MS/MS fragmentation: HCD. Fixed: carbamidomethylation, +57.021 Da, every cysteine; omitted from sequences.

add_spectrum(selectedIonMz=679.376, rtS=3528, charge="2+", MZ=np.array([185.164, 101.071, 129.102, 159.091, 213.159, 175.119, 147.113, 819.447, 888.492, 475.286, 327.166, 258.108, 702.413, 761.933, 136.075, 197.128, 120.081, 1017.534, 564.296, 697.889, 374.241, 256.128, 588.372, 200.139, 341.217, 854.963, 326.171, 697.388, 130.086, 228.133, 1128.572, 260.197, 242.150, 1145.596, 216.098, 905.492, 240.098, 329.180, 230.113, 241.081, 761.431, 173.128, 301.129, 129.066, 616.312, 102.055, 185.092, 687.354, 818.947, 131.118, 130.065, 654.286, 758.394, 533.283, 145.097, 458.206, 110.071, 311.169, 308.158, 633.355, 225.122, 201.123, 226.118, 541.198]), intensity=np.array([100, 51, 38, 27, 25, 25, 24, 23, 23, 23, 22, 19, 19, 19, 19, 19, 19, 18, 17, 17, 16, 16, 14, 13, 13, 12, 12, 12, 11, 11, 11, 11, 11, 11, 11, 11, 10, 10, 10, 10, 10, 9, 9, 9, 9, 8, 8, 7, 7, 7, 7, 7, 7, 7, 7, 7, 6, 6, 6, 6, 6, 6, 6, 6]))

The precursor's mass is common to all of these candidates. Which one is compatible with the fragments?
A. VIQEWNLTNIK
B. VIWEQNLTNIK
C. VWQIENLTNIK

Candidate A: VIQEWNLTNIK. Count the b and y ions that match: 11 for A, 8 for B and 6 for C.

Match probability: 0.99
Peak assignments:
147.113 → y1
260.197 → y2
374.241 → y3
475.286 → y4
588.372 → y5
702.413 → y6
888.492 → y7
1017.534 → y8
1145.596 → y9
213.159 → b2
341.217 → b3
129.102 → y1-H2O
130.086 → y1-NH3
1128.572 → y9-NH3
564.296 → y9-H2O++
185.164 → a2
311.169 → internal NLT-H2O
329.180 → internal NLT
101.071 → immonium Q
102.055 → immonium E
159.091 → immonium W